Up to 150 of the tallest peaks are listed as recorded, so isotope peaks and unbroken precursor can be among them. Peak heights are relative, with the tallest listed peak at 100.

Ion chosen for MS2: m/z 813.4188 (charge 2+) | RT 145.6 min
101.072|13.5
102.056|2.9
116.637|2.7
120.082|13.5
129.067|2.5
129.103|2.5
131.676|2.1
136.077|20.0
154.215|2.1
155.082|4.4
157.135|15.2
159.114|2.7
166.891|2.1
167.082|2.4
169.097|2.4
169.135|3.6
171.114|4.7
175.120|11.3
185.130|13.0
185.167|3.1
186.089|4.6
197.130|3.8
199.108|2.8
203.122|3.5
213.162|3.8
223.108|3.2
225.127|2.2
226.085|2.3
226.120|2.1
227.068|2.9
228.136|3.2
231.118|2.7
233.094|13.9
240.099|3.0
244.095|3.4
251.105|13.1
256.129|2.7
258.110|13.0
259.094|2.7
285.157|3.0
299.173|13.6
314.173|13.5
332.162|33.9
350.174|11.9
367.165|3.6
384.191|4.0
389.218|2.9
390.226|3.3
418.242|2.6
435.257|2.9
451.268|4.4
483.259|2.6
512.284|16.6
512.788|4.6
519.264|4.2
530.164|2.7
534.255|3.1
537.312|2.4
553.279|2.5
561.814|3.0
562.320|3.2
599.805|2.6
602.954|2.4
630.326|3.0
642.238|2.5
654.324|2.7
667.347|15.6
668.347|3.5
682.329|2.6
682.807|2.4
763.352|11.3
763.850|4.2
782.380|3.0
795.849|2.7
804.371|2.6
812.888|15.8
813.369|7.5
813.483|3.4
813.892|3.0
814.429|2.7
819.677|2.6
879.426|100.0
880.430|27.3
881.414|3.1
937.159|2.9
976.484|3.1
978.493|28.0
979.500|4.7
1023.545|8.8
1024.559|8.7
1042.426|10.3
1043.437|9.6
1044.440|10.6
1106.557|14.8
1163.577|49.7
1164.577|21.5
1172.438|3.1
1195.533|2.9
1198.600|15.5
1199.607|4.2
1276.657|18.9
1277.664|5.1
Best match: YSVLGQVPDTDIYR (0.99)
Modified residues: none | Formula: C73H112N18O24 | Precursor error: +8.2 ppm | Matched intensity: 57% | Taxon: Homo sapiens | Measured neutral mass: 1624.823 Da
Fragment matches:
101.072: imm(Q)
136.077: imm(Y)
169.135: int. VP-CO
171.114: int. LG
175.120: y_1
185.167: int. VL-CO
186.089: int. GQ
197.130: int. VP
213.162: int. VL
223.108: a_2
228.136: int. QV
233.094: b_2-H2O
251.105: b_2
285.157: int. GQV
299.173: int. LGQ
332.162: b_3-H2O
350.174: b_3
451.268: y_3
630.326: b_6-H2O
667.347: y_5
668.347: y_5 M+1
782.380: y_6
879.426: y_7
880.430: y_7 M+1
978.493: y_8
979.500: y_8 M+1
1106.557: y_9
1163.577: y_10
1164.577: y_10 M+1
1276.657: y_11
1277.664: y_11 M+1

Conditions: The sample originates from Homo sapiens. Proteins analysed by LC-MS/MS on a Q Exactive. Ions fragmented via HCD.